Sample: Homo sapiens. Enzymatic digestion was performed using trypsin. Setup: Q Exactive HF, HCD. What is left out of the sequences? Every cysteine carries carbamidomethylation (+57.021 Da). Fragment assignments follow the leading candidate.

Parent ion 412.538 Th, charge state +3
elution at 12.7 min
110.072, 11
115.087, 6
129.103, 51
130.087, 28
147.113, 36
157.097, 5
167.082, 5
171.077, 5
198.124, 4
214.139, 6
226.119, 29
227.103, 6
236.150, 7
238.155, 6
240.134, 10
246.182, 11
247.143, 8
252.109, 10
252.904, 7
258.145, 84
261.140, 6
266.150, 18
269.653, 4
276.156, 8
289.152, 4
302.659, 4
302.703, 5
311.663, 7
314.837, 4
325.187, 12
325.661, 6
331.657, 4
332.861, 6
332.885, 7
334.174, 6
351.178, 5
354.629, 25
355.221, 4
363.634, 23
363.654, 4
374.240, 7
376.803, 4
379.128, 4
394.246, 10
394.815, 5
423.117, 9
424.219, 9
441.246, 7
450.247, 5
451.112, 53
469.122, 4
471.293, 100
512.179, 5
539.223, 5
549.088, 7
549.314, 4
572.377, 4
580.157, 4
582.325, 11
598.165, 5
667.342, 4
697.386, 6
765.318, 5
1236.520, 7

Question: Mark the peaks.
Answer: {"147.113": "y1 +K", "246.182": "y2 +V", "374.240": "y3 +Q", "471.293": "y4 +P", "236.150": "y4^2", "697.386": "y6 +PE", "129.103": "b2^2 +KK", "539.223": "b4 +DS[Phospho]", "765.318": "b6 +PE", "130.087": "y1-17", "582.325": "y5-18", "441.246": "b4-98", "269.653": "b5-98^2", "667.342": "b6-98", "334.174": "b6-98^2", "325.187": "int PQV"}

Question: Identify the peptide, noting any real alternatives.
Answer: KKDS[Phospho]PEPQVK
Confidence in the match: 99%

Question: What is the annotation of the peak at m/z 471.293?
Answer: Assignment for m/z 471.293: y4, i.e. the last 4 residues (PQVK), charge 1+.

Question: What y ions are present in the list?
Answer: y1, y2, y3, y4 and y6.

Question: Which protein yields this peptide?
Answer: Calmin (CLMN, Q96JQ2), residues 616 to 625.